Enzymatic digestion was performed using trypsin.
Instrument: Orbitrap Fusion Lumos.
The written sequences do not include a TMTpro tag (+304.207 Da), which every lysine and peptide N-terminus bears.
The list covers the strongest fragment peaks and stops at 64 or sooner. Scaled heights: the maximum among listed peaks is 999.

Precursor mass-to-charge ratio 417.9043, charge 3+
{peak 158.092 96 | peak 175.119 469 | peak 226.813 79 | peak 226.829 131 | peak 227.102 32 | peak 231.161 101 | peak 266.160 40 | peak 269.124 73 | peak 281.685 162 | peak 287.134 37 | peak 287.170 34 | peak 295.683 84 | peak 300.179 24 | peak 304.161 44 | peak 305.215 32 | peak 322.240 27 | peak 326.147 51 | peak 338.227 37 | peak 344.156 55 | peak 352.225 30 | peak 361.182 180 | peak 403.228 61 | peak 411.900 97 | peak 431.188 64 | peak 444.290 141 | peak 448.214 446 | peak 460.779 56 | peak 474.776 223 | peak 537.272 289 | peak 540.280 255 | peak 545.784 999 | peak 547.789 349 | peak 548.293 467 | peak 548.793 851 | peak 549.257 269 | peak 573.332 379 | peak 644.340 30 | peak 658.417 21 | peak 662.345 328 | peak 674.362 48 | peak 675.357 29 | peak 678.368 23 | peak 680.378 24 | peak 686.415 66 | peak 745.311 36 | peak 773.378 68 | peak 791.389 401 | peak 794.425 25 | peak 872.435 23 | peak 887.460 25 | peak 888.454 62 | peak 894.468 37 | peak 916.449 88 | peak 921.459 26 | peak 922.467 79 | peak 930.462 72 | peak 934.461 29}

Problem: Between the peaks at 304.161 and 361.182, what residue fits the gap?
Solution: Gap 57.021: glycine (G), residue mass 57.021.

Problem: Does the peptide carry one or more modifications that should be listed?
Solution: None.

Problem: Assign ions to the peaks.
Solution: y1 +R 175.119; y2 +E 304.161; y3 +G 361.182; y4 +S 448.214; y5 +T 549.257; y6 +L 662.345; y7 +E 791.389; b1(2+) +R 231.161; b2(2+) +E 295.683; b3(2+) +L 352.225; b6(2+) +TSG 474.776; y1-NH3 158.092; y2-NH3 287.134; y3-NH3 344.156; y4-NH3 431.188; y6-H2O 644.340; y7-H2O 773.378; b2-NH3 573.332; b2-NH3(2+) 287.170; b3-NH3 686.415; precursor-H2O(3+) 411.900; intact tag 305.215

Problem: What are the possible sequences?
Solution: RELTSGER
Confidence: 0.99

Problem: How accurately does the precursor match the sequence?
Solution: By calculation the m/z is 417.9041, which means an error of +0.6 ppm.

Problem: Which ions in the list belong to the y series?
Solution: y1, y2, y3, y4, y5, y6 and y7.

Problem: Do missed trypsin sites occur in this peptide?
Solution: Missed after R1; count 1.

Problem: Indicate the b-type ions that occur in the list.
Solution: b1, b2, b3 and b6.